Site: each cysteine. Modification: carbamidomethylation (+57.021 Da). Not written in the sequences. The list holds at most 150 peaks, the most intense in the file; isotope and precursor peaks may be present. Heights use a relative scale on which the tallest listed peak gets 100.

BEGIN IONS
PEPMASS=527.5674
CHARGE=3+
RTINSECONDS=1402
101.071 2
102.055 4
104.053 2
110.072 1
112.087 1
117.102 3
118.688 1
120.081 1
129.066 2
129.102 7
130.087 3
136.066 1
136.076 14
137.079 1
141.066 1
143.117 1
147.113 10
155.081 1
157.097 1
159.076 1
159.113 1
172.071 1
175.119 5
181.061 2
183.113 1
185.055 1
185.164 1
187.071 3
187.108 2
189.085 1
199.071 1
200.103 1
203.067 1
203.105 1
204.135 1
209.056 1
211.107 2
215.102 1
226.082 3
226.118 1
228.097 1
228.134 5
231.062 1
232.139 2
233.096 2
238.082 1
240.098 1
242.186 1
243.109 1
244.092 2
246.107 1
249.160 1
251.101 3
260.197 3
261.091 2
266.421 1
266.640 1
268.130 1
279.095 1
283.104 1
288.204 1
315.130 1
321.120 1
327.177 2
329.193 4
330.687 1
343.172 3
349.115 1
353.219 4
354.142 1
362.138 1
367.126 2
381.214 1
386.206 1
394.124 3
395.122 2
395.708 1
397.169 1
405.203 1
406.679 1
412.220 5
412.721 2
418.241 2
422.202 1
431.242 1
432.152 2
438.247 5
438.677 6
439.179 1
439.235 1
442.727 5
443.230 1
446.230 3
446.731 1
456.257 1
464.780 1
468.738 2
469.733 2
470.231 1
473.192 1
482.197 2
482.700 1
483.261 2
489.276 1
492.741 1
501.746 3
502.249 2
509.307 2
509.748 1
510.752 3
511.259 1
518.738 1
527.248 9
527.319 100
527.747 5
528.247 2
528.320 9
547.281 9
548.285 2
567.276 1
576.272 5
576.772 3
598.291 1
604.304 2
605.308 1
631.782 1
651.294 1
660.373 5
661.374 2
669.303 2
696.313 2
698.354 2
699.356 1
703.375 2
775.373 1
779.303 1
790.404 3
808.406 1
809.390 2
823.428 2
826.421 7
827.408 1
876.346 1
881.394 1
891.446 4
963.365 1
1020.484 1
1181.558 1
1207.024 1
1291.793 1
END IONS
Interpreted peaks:
- y1 +K, 147.113
- y2 +G, 204.135
- y4 +RE, 489.276
- y5 +D, 604.304
- y6 +V, 703.375
- y7 +S, 790.404
- y7++, 395.708
- y8 +T, 891.446
- y8++, 446.230
- y9 +E, 1020.484
- y9++, 510.752
- y10++ +M, 576.272
- y12++ +GE, 669.303
- b2 +EN, 244.092
- y1-H2O, 129.102
- y1-NH3, 130.087
- y2-NH3, 187.108
- y9-H2O++, 501.746
- y11-H2O++, 631.782
- b2-H2O, 226.082
- b3-H2O, 283.104
- a1, 102.055
- internal-REG, 343.172
- internal-MET, 362.138
- internal-NGEM, 432.152
- Imm-M, 104.053
- Imm-R-NH3, 112.087
- y8++ isotope, 446.731
- y9-H2O++ isotope, 502.249
- y10++ isotope, 576.772
- y5 isotope, 605.308
Potential peptides:
- ENGEMETSVDREGK, secure
PTMs: none
Molecular formula: C61H101N19O28S
Monoisotopic mass: 1579.6784 Da
Mass error: +1.2 ppm
Intensity explained: 19%
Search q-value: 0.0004
Residues the ladder does not order: E1-N2, G3-E4, R11-E12

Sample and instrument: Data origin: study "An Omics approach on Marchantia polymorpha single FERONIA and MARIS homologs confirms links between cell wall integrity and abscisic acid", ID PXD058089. The analysed material came from Marchantia polymorpha. The peptides come from proteins digested with trypsin. MS2 spectra: HCD, acquired on Q Exactive Plus.